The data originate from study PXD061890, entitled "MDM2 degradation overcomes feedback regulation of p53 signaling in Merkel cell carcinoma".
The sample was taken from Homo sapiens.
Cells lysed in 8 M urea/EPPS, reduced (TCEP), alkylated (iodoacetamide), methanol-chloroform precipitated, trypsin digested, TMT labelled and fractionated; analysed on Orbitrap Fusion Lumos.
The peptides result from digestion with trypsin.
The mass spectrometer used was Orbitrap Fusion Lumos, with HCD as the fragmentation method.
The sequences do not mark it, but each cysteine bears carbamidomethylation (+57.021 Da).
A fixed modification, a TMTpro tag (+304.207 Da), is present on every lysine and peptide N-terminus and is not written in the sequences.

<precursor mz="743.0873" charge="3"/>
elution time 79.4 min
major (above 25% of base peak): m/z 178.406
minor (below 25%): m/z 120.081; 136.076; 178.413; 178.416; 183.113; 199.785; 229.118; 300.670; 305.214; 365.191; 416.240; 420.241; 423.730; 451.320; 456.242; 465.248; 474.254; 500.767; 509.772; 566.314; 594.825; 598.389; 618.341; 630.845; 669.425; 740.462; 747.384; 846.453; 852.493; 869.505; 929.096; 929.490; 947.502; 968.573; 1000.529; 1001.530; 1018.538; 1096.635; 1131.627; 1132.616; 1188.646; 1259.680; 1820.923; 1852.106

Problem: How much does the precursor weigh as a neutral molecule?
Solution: From (m/z − 1.00728) × 3 we get 2226.240 Da.

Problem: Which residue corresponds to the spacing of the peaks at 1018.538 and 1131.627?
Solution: That is a gap of 113.089, so it matches leucine or isoleucine (L/I) (residue mass 113.084).

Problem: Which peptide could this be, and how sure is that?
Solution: DPTEVTAIGAVEAAFK
Chance of being right: 99%

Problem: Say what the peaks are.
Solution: [(120.081, "immonium F"), (305.214, "intact tag"), (420.241, "b1"), (451.320, "y1"), (598.389, "y2"), (618.341, "b3"), (669.425, "y3"), (740.462, "y4"), (747.384, "b4"), (846.453, "b5"), (869.505, "y5"), (929.490, "b6-H2O"), (947.502, "b6"), (968.573, "y6"), (1000.529, "b7-H2O"), (1018.538, "b7"), (1096.635, "y8"), (1131.627, "b8"), (1188.646, "b9"), (1259.680, "b10")]

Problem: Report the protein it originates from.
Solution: Pyruvate kinase PKLR (PKLR, P30613), residues 450 to 465.

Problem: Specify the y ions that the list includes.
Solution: y1, y2, y3, y4, y5, y6 and y8.